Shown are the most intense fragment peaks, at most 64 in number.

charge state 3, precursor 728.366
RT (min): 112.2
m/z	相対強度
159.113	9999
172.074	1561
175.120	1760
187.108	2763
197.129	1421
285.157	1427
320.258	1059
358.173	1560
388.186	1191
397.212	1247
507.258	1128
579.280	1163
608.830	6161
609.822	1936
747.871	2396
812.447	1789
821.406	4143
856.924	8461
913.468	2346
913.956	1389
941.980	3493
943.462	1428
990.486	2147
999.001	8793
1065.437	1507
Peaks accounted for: a2 (159.113) | internal NG (172.074) | y1 (175.120) | b2 (187.108) | internal NGL (285.157) | b4 (358.173) | y9++ (608.830) | y11++ (747.871) | y12++ (821.406) | y13++ (856.924) | y14++ (913.468) | y15++ (941.980) | y16-NH3++ (990.486) | y16++ (999.001)
Candidate sequences: {"SVNGLAFYDWENTELIRR": "very likely"}
Elemental formula: C98H147N27O30; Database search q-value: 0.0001; Species: Mus musculus; Order not shown by the fragments: S1-V2, Y8-D9, W10-R17

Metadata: Origin (species): Mus musculus. Digestion: trypsin. MS2 spectra: HCD, acquired on Orbitrap Exploris 480.